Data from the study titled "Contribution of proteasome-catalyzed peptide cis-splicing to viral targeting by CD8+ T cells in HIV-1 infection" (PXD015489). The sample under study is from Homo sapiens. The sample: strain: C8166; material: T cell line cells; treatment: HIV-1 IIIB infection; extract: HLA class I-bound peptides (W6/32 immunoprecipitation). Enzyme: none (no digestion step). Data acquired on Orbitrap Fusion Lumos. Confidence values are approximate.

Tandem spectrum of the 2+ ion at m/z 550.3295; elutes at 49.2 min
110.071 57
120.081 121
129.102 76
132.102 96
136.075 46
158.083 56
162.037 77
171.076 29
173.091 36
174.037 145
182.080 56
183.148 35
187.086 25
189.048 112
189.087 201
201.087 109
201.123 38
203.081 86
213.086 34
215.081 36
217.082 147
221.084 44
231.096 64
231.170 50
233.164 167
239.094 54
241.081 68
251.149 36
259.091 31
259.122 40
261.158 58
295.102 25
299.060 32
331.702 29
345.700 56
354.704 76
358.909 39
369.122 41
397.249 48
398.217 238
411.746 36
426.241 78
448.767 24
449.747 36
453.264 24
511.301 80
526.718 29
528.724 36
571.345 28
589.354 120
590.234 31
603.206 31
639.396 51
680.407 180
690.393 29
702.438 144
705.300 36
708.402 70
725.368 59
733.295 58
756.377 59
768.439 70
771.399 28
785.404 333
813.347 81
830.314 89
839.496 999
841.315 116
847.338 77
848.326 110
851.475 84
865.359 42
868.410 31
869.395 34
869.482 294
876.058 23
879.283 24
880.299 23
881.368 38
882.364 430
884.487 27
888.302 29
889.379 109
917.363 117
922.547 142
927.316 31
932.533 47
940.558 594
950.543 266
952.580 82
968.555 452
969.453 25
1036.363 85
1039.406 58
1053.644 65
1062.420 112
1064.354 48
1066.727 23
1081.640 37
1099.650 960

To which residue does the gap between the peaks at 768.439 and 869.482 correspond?
Spacing 101.043 -> threonine (T), residue mass 101.048.

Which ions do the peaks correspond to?
110.07,H immonium
120.08,F immonium
132.10,y1
231.17,y2
233.16,a2
261.16,b2
398.22,b3
426.24,b7-H2O++
511.30,b4
571.35,y5-H2O
589.35,y5
639.40,b5
702.44,y6
768.44,b6
839.50,y7
851.48,b7-H2O
869.48,b7
940.56,a8
950.54,b8-H2O
952.58,y8
968.56,b8
1099.65,p

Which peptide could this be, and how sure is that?
FLHIKETVL
ID confidence: secure